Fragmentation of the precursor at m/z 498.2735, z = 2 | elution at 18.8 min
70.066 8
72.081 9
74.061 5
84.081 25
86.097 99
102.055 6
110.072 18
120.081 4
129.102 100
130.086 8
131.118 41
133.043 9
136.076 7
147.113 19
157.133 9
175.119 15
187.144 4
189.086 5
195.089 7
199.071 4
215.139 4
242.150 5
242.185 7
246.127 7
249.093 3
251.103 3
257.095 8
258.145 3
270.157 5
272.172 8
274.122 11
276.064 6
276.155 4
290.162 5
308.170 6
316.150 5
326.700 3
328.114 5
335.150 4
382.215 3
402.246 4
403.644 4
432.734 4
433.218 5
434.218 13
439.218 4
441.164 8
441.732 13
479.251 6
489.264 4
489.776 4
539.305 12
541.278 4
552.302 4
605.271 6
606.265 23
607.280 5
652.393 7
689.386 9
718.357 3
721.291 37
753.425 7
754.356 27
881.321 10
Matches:
1. LKSDLYEK [confident]
Elemental formula: C45H74N10O15
Theoretical neutral mass: 994.5335 Da
Precursor mass error: -1.1 ppm
Share of listed intensity explained: 47%
Bond coverage: 6 of 7
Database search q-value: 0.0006
Measured neutral mass: 994.532 Da
Order taken from the database: S3-D4
Annotation:
70.066 8 ?
72.081 9 ?
74.061 5 ?
84.081 25 imm K-NH3
86.097 99 imm L/I
102.055 6 imm E
110.072 18 ?
120.081 4 ?
129.102 100 y1-H2O
130.086 8 y1-NH3
131.118 41 ?
133.043 9 ?
136.076 7 imm Y
147.113 19 y1
157.133 9 ?
175.119 15 ?
187.144 4 ?
189.086 5 ?
195.089 7 ?
199.071 4 ?
215.139 4 ?
242.150 5 ?
242.185 7 b2
246.127 7 ?
249.093 3 ?
251.103 3 ?
257.095 8 ?
258.145 3 y2-H2O
270.157 5 ?
272.172 8 ?
274.122 11 ?
276.064 6 ?
276.155 4 y2
290.162 5 ?
308.170 6 ?
316.150 5 internal SDL
326.700 3 ?
328.114 5 ?
335.150 4 ?
382.215 3 ?
402.246 4 ?
403.644 4 ?
432.734 4 ?
433.218 5 y7-NH3++
434.218 13 ?
439.218 4 y3
441.164 8 ?
441.732 13 y7++
479.251 6 ?
489.264 4 precursor-H2O++
489.776 4 ?
539.305 12 ?
541.278 4 ?
552.302 4 y4
605.271 6 ?
606.265 23 ?
607.280 5 ?
652.393 7 ?
689.386 9 ?
718.357 3 ?
721.291 37 ?
753.425 7 ?
754.356 27 y6
881.321 10 ?
Likely also present: LC(cam)DGDVC(cam)R [z=2] - y1 175.119, b2 274.122, y2 335.150, y3 434.218, y5 606.265, y6 721.291, y7 881.321

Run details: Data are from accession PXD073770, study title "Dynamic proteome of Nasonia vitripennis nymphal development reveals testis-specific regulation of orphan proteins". Sampled organism(s): Nasonia vitripennis. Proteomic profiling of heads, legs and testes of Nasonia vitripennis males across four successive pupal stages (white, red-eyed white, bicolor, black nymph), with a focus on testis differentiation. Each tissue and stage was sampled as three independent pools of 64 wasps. The digest was prepared with trypsin. Acquired on Q Exactive HF.